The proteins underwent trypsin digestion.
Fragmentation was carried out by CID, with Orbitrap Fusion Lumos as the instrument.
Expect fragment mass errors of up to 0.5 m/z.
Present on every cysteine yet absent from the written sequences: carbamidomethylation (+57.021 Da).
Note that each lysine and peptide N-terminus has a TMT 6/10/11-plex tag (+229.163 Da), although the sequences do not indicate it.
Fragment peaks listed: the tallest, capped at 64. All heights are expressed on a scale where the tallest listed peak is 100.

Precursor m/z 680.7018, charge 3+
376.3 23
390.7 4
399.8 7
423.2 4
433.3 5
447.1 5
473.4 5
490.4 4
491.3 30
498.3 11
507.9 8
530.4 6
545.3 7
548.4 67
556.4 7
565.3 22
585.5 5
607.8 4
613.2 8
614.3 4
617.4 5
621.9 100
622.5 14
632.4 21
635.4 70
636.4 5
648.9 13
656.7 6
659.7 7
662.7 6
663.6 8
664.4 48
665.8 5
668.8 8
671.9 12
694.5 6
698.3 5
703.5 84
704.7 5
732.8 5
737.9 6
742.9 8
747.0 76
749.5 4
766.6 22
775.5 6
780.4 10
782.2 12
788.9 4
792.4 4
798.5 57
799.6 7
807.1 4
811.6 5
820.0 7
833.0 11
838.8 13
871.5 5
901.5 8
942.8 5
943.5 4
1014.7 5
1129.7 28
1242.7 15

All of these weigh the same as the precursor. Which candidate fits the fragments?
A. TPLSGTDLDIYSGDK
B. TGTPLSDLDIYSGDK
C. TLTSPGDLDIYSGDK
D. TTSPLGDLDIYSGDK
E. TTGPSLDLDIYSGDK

TLTSPGDLDIYSGDK, choice C. b and y ions with a match: 11 for A, 10 for B, 14 for C, 11 for D and 10 for E.

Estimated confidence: secure
Peak assignments:
376.3	y1
399.8	y5++
473.4	y2-H2O
491.3	y2
507.9	b8++
530.4	y3-H2O
545.3	b3
548.4	y3
556.4	b9-H2O++
565.3	b9++
617.4	y4-H2O
621.9	b10++
632.4	b4
635.4	y4
636.4	y4 iso1
694.5	b11-H2O++
703.5	b11++
737.9	b12-H2O++
747.0	b12++
766.6	b13-H2O++
775.5	b13++
780.4	y5-H2O
798.5	y5
799.6	y5 iso1
833.0	b14++
901.5	b7
1014.7	b8
1129.7	b9
1242.7	b10